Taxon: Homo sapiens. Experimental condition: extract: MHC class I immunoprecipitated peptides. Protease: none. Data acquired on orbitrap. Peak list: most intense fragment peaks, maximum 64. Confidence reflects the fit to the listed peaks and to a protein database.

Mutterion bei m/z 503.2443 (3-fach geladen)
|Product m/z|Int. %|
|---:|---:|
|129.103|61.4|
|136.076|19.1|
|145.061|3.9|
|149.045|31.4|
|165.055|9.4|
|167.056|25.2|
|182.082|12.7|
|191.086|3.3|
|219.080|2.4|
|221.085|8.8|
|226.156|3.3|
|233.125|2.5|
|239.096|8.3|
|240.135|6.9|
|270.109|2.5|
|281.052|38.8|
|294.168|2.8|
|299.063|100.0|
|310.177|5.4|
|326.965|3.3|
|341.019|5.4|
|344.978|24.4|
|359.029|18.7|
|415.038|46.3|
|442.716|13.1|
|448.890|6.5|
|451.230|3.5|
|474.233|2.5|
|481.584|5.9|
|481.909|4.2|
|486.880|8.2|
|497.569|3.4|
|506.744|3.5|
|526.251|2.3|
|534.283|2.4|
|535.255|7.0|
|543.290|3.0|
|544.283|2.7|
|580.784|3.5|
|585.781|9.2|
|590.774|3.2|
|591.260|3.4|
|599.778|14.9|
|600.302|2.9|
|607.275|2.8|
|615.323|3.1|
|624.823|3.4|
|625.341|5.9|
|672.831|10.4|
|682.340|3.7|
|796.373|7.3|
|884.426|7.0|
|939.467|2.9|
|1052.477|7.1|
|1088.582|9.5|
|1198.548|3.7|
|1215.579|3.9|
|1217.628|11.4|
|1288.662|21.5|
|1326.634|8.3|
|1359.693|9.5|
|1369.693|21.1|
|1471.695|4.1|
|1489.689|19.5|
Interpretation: SGDKRAPGDQGEKY
Confidence: 99%
Alternatives: none
Chemical formula: C62H98N20O24; Calculated mass: 1506.7063 Da; Mass error: +3.2 ppm; Bonds covered: 10 of 13; Measured neutral mass: 1506.711 Da; Stretches of unproven order: K4-R5, P7-D9
Fragment ions: imm(Y) 136.076 | b2 145.061 | y1 182.082 | y2 310.177 | b9^2 442.716 | y13^3 474.233 | p-NH3^3 497.569 | b10^2 506.744 | b11-H2O^2 526.251 | b11^2 535.255 | b5 544.283 | b12-H2O^2 590.774 | b12-NH3^2 591.260 | b12^2 599.778 | y5-NH3 607.275 | b6 615.323 | y11^2 624.823 | y12^2 682.340 | b9 884.426 | b11-NH3 1052.477 | b12 1198.548 | b13 1326.634